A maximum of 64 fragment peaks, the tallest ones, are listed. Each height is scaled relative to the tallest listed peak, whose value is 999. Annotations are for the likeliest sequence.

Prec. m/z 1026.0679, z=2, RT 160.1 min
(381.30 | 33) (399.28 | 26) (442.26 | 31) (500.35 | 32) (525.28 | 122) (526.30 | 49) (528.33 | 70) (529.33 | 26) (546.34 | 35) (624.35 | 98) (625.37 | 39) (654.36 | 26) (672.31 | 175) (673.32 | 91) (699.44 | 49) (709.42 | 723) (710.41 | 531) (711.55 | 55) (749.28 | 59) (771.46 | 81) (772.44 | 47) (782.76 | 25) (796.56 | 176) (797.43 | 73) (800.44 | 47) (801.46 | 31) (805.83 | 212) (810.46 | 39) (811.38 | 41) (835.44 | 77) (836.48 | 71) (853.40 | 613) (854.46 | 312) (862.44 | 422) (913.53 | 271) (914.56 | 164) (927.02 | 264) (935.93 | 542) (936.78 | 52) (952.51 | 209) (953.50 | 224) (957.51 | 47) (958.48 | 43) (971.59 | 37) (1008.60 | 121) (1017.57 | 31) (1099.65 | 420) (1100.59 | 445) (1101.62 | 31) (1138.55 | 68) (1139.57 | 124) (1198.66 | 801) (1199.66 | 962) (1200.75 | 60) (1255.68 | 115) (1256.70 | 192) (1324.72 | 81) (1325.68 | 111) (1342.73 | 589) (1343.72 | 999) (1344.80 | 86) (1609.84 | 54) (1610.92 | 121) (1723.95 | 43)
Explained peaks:
442.26 y3 +LFY
709.42 y6 +PGL
796.56 y7 +S
853.40 y8 +G
952.51 y9 +V
1138.55 y11 +GE
699.44 b4
800.44 b5 +T
913.53 b6 +L
1099.65 b8 +GE
1198.66 b9 +V
1255.68 b10 +G
1342.73 b11 +S
1609.84 b14 +PGL
835.44 y8-H2O
953.50 b7-NH3
1324.72 b11-H2O
1325.68 b11-NH3
797.43 y7 13C
801.46 b5 13C
854.46 y8 13C
914.56 b6 13C
Match: (+229.16)-LLNETLGEVGSPGLLFY
Probability: 99%
PTMs: a TMT 6/10/11-plex tag on the N-terminus
Formula: C93[13C]4H152N19[15N]O28
Calculated monoisotopic mass: 2050.1189 Da
Bonds covered: 8 of 16
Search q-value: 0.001
Species: Homo sapiens
Order taken from the database: L1-E4, G7-E8, P12-L14, L15-Y17

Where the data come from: Organism(s): Homo sapiens. Sample details: fraction: 18. Digest: trypsin. Mass spectrometer: Orbitrap Fusion Lumos. Fragmentation method: CID. Low-resolution MS/MS; allow 0.5 m/z on fragment masses.